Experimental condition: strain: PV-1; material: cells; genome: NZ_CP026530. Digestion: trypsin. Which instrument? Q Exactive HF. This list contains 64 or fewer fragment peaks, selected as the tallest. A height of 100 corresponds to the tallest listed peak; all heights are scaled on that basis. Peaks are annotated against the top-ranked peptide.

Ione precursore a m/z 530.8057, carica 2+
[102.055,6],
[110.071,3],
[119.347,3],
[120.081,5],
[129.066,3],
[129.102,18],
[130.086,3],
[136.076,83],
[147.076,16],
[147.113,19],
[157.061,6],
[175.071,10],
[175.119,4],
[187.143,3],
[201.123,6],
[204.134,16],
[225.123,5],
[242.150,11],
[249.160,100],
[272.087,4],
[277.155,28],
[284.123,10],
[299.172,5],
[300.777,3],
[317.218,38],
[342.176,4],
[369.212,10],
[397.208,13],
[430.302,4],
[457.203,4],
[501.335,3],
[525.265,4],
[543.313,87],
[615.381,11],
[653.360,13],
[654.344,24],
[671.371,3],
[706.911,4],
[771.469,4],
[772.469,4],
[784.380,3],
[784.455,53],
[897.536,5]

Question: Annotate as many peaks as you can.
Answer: 102.055 is E immonium, 129.102 is y1-18, 130.086 is y1-17, 136.076 is Y immonium, 147.113 is y1, 242.150 is internal-IQ, 249.160 is a2, 277.155 is b2, 284.123 is internal-PEG, 317.218 is y3, 397.208 is internal-PEGL, 543.313 is y5, 653.360 is y6-18, 654.344 is y6-17, 671.371 is y6, 784.380 is b7-17, 784.455 is y7, 897.536 is y8

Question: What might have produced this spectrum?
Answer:
  YIIQPEGLK (prob. 99%)

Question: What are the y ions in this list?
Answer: y1, y3, y5, y6, y7 and y8.